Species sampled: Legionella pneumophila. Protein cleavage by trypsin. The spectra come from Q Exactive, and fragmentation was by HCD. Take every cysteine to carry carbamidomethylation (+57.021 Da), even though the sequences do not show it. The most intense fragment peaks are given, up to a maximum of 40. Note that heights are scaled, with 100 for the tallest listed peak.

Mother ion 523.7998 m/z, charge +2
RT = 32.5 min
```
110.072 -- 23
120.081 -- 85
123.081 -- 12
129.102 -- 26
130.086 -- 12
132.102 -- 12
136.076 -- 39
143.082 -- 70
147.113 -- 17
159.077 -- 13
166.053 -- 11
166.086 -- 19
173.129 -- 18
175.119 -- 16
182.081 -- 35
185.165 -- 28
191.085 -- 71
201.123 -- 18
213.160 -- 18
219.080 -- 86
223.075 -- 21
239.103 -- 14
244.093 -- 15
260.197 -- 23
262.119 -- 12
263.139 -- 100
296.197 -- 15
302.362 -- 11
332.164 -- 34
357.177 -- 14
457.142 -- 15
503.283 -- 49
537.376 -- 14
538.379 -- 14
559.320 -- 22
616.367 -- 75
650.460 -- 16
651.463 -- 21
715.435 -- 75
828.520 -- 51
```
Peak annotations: 129.102 y1-H2O; 130.086 y1-NH3; 147.113 y1; 191.085 a2; 219.080 b2; 244.093 int GGE; 260.197 y2; 332.164 b3; 357.177 int LGGE; 503.283 y5; 616.367 y6; 715.435 y7; 828.520 y8
Proposed sequence: SMIVLGGELK
Chance of being right: 99%
Not ruled out: none close
Chemical formula: C46H83N11O14S
Calculated monoisotopic mass: 1045.5842 Da
Precursor error: +0.8 ppm
Explained intensity: 44%
Precursor neutral mass: 1045.585 Da
Termini: one end was not made by the enzyme
Residues the ladder does not order: S1-M2, G6-E8